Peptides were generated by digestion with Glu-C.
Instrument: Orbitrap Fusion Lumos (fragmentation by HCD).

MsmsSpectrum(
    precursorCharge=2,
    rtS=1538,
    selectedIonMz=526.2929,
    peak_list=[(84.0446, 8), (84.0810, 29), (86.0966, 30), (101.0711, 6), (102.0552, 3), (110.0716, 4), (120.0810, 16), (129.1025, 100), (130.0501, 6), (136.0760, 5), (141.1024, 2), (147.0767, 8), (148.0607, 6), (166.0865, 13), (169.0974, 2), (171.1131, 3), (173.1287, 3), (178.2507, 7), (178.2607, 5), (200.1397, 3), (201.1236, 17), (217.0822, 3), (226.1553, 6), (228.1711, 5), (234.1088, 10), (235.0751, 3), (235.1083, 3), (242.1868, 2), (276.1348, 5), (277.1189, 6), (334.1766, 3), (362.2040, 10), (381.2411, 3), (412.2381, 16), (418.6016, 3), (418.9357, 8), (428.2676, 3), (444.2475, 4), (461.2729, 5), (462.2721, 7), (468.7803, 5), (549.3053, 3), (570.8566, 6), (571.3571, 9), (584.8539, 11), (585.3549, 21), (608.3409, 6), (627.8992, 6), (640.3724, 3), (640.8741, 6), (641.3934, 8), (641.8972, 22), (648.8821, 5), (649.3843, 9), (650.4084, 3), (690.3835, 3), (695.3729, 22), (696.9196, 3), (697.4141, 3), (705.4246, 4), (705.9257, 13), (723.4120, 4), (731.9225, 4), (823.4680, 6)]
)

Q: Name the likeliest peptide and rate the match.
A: DLKSFVKSQ
Posterior probability: 0.99

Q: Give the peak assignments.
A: 84.04 Q-NH3 immonium | 84.08 K-NH3 immonium | 86.10 L/I immonium | 101.07 Q immonium | 120.08 F immonium | 130.05 y1-NH3 | 147.08 y1 | 201.12 a2 | 217.08 y2-NH3 | 234.11 y2 | 334.18 internal SFV | 362.20 y3 | 412.24 y7++ | 444.25 b4 | 461.27 y4 | 462.27 internal KSFV | 468.78 y8++ | 608.34 y5 | 690.38 b6 | 695.37 y6 | 823.47 y7

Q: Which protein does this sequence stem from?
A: Complement component 1 Q subcomponent-binding protein, mitochondrial (C1QBP, Q07021), residues 274 to 282.

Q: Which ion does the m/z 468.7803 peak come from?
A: m/z: 468.7803 | Ion: y8++ | Description: the last 8 residues (LKSFVKSQ), charge 2+